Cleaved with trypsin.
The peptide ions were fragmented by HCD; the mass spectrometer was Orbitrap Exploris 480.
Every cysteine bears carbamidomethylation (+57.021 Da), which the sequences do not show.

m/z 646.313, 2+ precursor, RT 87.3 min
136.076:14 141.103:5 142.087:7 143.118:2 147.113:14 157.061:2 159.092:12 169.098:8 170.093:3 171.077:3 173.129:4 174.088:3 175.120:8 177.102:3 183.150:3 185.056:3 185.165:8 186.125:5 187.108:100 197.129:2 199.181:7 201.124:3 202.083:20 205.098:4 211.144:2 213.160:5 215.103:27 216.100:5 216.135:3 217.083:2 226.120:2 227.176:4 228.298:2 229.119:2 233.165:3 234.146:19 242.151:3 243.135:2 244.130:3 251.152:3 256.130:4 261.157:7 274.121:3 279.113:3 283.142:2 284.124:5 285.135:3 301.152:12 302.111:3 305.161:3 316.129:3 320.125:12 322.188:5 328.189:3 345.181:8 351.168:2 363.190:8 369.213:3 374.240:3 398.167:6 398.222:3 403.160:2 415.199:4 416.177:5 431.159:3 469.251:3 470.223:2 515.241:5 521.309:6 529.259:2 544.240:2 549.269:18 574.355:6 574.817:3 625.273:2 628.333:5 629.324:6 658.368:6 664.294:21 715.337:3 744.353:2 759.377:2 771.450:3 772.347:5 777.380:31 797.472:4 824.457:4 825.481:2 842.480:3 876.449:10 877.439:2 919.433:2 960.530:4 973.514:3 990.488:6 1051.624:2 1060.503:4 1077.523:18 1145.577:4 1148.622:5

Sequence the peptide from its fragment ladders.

Given a precursor m/z of 646.313 and a charge of 2+, the neutral mass equals 1290.611 Da.

y ions: C-terminus first, starting mass water plus a proton (19.018):
y1 147.113: +128.095 = K
y2 234.146: +87.033 = S
y3 363.190: +129.044 = E
y4 549.269: +186.079 = W
y5 664.294: +115.025 = D
y6 777.380: +113.086 = L/I
y7 876.449: +99.069 = V
y8 990.488: +114.039 = N
y9 1077.523: +87.035 = S
From the final y ion to the full peptide (MH+): 214.10 = a gap that could be D + V

b ions, from the N-terminus, starting at a proton (1.007):
b2 215.103: +214.096 = a gap that could be D + V
b4 416.177: +201.074 = a gap that could be N + S
b5 515.241: +99.064 = V
b6 628.333: +113.092 = L/I

What the steps support is (214.096 Da)SNVLDWESK; they leave the rest open. I and L are not distinguished.

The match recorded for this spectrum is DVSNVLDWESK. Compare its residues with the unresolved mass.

Gap 214.096 -> DV (214.095)
Its calculated mass is 1290.609 Da, and the precursor gives 1290.611.

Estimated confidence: 99%
Peak assignments: y1 (147.113), y2 (234.146), y3 (363.190), y4 (549.269), y5 (664.294), y6 (777.380), y7 (876.449), y8 (990.488), y9 (1077.523), b2 (215.103), b4 (416.177), b5 (515.241), b6 (628.333), y2-H2O (216.135), y3-H2O (345.181), y6-H2O (759.377), y9-NH3 (1060.503), b3-H2O (284.124), b4-H2O (398.167), a2 (187.108), internal SN-CO (174.088), internal VL-CO (185.165), internal LD-CO (201.124), internal SN (202.083), internal VL (213.160), internal ES (217.083), internal LD (229.119), internal DW-CO (274.121), internal VSN-H2O (283.142), internal VSN (301.152), internal DW (302.111), internal WE (316.129), internal VLD (328.189), internal WES (403.160), internal LDW (415.199), internal DWE (431.159), internal LDWE (544.240), immonium W (159.092)
Likely also present: FGDMALHFLNK/2 at m/z 646.83, with b2 (205.098), y2 (261.157), b3 (320.125), y3 (374.240), y4 (521.309), y5 (658.368), y6 (771.450), b7 (772.347), y10 (1145.577)